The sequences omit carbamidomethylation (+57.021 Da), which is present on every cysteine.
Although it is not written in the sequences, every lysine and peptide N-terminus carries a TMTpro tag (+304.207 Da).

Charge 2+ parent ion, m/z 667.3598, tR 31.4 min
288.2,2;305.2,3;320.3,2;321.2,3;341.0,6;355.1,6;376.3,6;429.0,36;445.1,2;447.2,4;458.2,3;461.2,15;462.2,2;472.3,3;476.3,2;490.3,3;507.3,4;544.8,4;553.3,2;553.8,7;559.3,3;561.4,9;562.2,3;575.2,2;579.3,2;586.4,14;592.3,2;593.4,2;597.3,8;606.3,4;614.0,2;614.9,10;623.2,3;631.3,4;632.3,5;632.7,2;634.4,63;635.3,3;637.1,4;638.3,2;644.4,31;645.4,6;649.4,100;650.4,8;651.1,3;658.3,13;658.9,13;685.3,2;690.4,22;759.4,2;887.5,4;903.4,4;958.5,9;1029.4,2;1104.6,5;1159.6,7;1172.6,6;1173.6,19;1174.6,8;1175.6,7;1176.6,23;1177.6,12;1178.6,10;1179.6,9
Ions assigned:
- y6, 644.4
- y7, 759.4
- y8, 887.5
- y9, 958.5
- b1, 376.3
- b2, 447.2
- b4, 690.4
- b6, 903.4
- b9, 1159.6
- prec-H2O 2+, 658.3
- y6 13C, 645.4
Candidate: AAQDNVNAAR
Match confidence: 0.99
Other contenders: none close
Chemical formula: C48[13C]7H93N17[15N]2O19; Calculated monoisotopic mass: 1332.7071 Da; Backbone bonds with an ion: 6 of 9; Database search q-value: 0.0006; From protein: Sensor histidine kinase MtrB (KY5_3176c, A0A291Q9T3); Residues: 120-129; Precursor neutral mass: 1332.705 Da; Residues whose order the peaks leave open: N5-V6, N7-A9

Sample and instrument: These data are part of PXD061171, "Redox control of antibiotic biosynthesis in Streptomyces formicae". The analysed material came from Streptomyces formicae. Conditions of this sample: material: whole-cell biomass; medium: SFM agar; time: 5 days growth. Digestion of the proteins employed trypsin. The spectra come from Orbitrap Eclipse, and fragmentation was by CID. Fragment masses are of low resolution, good to about 0.5 m/z.